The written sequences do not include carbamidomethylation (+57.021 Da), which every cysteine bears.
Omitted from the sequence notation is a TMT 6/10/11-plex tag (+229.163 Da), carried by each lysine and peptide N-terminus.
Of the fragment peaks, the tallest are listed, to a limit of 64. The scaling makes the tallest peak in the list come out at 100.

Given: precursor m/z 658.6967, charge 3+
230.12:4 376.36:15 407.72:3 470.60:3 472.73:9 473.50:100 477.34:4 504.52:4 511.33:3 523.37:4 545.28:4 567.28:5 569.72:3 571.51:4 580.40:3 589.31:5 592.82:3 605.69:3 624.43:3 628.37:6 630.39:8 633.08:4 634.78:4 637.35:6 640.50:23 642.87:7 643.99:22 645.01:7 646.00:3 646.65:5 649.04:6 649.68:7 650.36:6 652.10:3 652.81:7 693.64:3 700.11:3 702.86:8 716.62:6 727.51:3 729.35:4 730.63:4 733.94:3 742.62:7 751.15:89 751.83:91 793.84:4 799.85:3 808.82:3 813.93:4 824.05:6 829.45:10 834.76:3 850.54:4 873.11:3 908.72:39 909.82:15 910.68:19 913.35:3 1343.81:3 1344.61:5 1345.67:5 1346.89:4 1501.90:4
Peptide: SCVITYLAQVDPK plus a sodium ion in place of a proton (+21.982 Da), site not determined (90%)
Peak assignments:
230.12 4 n/a
376.36 15 y1
407.72 3 n/a
470.60 3 n/a
472.73 9 n/a
473.50 100 y2
477.34 4 n/a
504.52 4 n/a
511.33 3 y7++
523.37 4 n/a
545.28 4 n/a
567.28 5 n/a
569.72 3 n/a
571.51 4 n/a
580.40 3 n/a
589.31 5 n/a
592.82 3 n/a
605.69 3 n/a
624.43 3 n/a
628.37 6 n/a
630.39 8 n/a
633.08 4 n/a
634.78 4 n/a
637.35 6 n/a
640.50 23 n/a
642.87 7 n/a
643.99 22 n/a
645.01 7 n/a
646.00 3 n/a
646.65 5 n/a
649.04 6 n/a
649.68 7 n/a
650.36 6 n/a
652.10 3 n/a
652.81 7 n/a
693.64 3 n/a
700.11 3 y10++
702.86 8 n/a
716.62 6 n/a
727.51 3 n/a
729.35 4 n/a
730.63 4 n/a
733.94 3 n/a
742.62 7 n/a
751.15 89 n/a
751.83 91 b11++
793.84 4 n/a
799.85 3 n/a
808.82 3 n/a
813.93 4 n/a
824.05 6 n/a
829.45 10 y12++
834.76 3 n/a
850.54 4 n/a
873.11 3 n/a
908.72 39 y6
909.82 15 y6 M+1
910.68 19 n/a
913.35 3 n/a
1343.81 3 n/a
1344.61 5 n/a
1345.67 5 n/a
1346.89 4 n/a
1501.90 4 b11

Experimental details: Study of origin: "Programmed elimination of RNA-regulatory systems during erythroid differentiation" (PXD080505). The study covers Homo sapiens and Mus musculus. Sample details: material: sorted blood reticulocytes; method: TMT multiplexed, SPS-MS3 with FAIMS; fraction: BPRP fraction 04. The digestion used trypsin. For these spectra the fragmentation method was CID. Expect fragment mass errors of up to 0.5 m/z.